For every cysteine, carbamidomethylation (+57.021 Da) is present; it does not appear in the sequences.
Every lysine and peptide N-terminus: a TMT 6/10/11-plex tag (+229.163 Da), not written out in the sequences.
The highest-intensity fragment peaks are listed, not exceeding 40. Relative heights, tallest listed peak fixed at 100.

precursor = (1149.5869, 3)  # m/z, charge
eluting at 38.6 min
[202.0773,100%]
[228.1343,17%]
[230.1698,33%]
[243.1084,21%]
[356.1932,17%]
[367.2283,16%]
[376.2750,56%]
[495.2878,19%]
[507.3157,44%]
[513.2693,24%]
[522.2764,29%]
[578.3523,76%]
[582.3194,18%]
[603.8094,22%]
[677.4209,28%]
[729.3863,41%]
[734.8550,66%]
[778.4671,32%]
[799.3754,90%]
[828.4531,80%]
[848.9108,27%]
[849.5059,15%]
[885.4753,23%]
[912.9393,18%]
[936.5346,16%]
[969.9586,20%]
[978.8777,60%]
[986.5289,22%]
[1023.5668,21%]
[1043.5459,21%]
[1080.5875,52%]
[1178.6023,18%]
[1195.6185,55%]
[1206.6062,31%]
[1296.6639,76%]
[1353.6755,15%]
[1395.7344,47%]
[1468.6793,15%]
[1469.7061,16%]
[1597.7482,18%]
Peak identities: y1 376.2750; y2 507.3157; y3 578.3523; y4 677.4209; y5 778.4671; y6 849.5059; y7 936.5346; y8 1023.5668; y9 1080.5875; y10 1195.6185; y11 1296.6639; y12 1395.7344; b1 367.2283; b2 495.2878; b3 582.3194; b4 729.3863; b5 828.4531; b6 885.4753; b7 986.5289; b8 1043.5459; b8++ 522.2764; b9 1206.6062; b9++ 603.8094; b10 1353.6755; b11++ 734.8550; b12 1597.7482; b12++ 799.3754; b13++ 848.9108; b14++ 912.9393; b15++ 969.9586; b4-H2O++ 356.1932; b8-H2O++ 513.2693; int(VQ) 228.1343; int(QN) 243.1084; cleaved tag 230.1698
Best candidate: HQSFVGTGYFDEVQNIVTN[Deamidated]GSSATVAMK
Certainty: 0.99
Not ruled out: none close
Modifications: deamidation on N19; Calculated mass: 3445.7230 Da; Matched intensity: 85%; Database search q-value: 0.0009; Neutral mass: 3445.739 Da; Order not shown by the fragments: none

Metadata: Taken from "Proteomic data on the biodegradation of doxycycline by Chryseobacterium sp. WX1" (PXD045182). The sample comes from Chryseobacterium sp. P567. Digestion enzyme: trypsin. Measured on Orbitrap Exploris 480 (HCD).